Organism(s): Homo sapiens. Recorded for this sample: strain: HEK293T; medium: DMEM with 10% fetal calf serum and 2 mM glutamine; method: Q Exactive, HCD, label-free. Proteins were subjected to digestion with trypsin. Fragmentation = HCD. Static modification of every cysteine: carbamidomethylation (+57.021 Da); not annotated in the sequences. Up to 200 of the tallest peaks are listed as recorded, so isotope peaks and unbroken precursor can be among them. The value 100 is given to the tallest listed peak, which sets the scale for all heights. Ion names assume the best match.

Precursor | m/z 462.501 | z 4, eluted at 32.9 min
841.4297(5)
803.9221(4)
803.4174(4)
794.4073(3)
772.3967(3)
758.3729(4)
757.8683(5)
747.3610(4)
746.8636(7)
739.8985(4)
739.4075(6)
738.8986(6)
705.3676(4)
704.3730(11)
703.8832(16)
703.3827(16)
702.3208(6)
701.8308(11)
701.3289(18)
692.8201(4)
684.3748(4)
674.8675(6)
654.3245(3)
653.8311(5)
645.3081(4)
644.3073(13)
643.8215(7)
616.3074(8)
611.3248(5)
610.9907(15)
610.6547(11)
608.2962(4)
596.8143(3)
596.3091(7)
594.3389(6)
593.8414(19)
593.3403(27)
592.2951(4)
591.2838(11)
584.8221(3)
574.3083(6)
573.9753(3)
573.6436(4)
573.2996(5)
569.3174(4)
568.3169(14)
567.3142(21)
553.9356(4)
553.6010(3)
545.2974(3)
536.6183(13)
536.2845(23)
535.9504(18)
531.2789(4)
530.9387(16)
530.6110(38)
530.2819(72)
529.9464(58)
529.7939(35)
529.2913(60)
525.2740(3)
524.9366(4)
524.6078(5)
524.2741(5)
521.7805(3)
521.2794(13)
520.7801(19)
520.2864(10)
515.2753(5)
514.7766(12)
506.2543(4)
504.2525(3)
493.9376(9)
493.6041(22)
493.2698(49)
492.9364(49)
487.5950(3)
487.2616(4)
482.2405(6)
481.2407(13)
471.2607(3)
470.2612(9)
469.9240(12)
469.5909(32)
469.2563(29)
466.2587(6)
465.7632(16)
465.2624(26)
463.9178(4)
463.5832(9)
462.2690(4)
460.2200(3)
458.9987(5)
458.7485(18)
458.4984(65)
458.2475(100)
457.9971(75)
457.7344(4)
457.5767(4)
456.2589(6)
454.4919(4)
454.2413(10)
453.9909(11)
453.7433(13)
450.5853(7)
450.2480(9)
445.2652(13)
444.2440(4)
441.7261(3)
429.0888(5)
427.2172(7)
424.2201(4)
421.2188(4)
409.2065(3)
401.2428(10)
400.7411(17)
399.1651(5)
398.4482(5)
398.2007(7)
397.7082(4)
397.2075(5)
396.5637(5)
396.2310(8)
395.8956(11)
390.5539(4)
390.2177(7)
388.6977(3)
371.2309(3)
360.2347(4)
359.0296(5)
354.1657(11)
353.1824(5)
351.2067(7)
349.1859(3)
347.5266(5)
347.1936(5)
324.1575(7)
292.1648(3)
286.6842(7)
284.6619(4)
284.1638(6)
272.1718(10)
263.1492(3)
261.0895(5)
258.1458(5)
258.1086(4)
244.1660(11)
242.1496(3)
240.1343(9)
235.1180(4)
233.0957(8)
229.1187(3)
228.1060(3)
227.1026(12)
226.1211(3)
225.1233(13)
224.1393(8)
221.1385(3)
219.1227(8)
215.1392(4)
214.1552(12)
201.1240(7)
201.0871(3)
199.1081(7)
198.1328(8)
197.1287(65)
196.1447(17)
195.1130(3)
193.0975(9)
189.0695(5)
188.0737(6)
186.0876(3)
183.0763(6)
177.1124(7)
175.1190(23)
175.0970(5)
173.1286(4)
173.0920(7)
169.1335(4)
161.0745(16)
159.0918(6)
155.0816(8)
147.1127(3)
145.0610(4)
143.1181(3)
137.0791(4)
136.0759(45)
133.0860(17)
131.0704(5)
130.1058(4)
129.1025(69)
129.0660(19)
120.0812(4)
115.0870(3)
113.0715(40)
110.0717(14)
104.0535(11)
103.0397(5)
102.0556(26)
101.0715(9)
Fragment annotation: a1 101.07; imm E 102.06; int AG 129.07; imm Y 136.08; imm Y M+1 137.08; int EA-CO 173.09; y1 175.12; int EA-H2O 183.08; int EA 201.09; int EV-CO 201.12; a2 214.16; b2-H2O 224.14; b2-NH3 225.12; int EV 229.12; b2 242.15; int QE 258.11; y4^2 286.68; int YK 292.16; int GYK 349.19; y5^2 351.21; b3-H2O 353.18; b3-NH3 354.17; y9^3 395.90; y9^3 M+1 396.23; y9^3 M+2 396.56; y6^2 400.74; y6^2 M+1 401.24; b4-H2O 424.22; y10^3 450.25; y10^3 M+1 450.59; y7-H2O^2 456.26; precursor-H2O^4 458.00; precursor-NH3^4 458.25; precursor-NH3^4 M+1 458.50; precursor-NH3^4 M+2 458.75; precursor-NH3^4 M+3 459.00; y7^2 465.26; y7^2 M+1 465.76; y11^3 469.26; y11^3 M+1 469.59; y11^3 M+2 469.92; int VEQL 470.26; int VEQL M+1 471.26; b5-H2O 481.24; b5-H2O M+1 482.24; y12^3 492.94; y12^3 M+1 493.27; y12^3 M+2 493.60; y12^3 M+3 493.94; y8-H2O^2 520.29; y8-NH3^2 520.78; y8-NH3^2 M+1 521.28; y8-NH3^2 M+2 521.78; y8^2 529.29; y8^2 M+1 529.79; y13^3 535.95; y13^3 M+1 536.28; y13^3 M+2 536.62; y14^3 573.64; y14^3 M+1 573.98; y14^3 M+2 574.31; y9-NH3^2 584.82; y9^2 593.34; y9^2 M+1 593.84; y9^2 M+2 594.34; b6-H2O 644.31; b6-H2O M+1 645.31; y10^2 674.87; y5-NH3 684.37; y11^2 703.38; y11^2 M+1 703.88; y12^2 738.90; b7-H2O 772.40; y13^2 803.42; y13^2 M+1 803.92
Suggested sequence: QIEAGYKQEVEQLRR (almost certain, 99%)
Mods: none
Theoretical neutral mass: 1845.9697 Da
Share of listed intensity explained: 52%
Cleavages seen: 12 of 14
Protein's organism: Homo sapiens
Observed mass: 1845.975 Da
Order not fixed by the main ion series: Q12-R14